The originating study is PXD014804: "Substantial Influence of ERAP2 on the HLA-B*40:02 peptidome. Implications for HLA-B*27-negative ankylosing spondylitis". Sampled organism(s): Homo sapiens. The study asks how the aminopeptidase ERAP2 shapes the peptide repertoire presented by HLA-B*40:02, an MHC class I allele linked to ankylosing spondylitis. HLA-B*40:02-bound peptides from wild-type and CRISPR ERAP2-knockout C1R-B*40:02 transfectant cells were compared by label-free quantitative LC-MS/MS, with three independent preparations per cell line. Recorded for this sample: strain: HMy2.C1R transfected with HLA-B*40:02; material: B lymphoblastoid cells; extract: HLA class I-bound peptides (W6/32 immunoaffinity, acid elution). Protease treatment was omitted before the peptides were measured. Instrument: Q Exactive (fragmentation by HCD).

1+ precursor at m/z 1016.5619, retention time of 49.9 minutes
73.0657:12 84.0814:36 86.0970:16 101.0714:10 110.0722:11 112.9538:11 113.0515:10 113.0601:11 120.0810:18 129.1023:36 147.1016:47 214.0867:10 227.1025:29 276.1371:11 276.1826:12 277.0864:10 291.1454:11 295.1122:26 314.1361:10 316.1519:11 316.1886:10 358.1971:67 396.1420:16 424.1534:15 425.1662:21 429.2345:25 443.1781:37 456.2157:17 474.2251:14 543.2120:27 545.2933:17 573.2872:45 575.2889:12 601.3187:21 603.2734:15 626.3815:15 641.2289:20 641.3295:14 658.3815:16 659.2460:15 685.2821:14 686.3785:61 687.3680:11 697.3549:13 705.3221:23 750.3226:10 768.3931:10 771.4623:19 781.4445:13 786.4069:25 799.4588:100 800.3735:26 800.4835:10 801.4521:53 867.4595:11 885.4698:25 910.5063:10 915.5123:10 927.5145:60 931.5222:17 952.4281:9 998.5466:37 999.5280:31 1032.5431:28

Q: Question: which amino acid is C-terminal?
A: Residue: alanine (A).

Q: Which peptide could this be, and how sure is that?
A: KESEVLLQA - 98%

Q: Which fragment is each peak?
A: 474.2251 (b4), 573.2872 (b5), 686.3785 (b6), 799.4588 (b7), 927.5145 (b8), 456.2157 (b4-H2O), 781.4445 (b7-H2O), 545.2933 (a5), 658.3815 (a6), 771.4623 (a7), 998.5466 (p-H2O), 999.5280 (p-NH3), 316.1519 (int(SEV)), 429.2345 (int(SEVL)), 84.0814 (immonium K-NH3), 86.0970 (immonium L/I), 101.0714 (immonium Q)

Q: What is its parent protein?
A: Centriolin (CNTRL, Q7Z7A1), residues 1569 to 1577.

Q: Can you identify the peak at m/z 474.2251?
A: m/z 474.2251 is assigned as b4, that is, the first 4 residues (KESE), charge 1+.

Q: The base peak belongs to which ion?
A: The ion observed at m/z 799.4588 is b7. It represents the first 7 residues (KESEVLL), charge 1+.

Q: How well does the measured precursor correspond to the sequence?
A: The error is -0.3 ppm relative to the theoretical m/z of 1016.5623.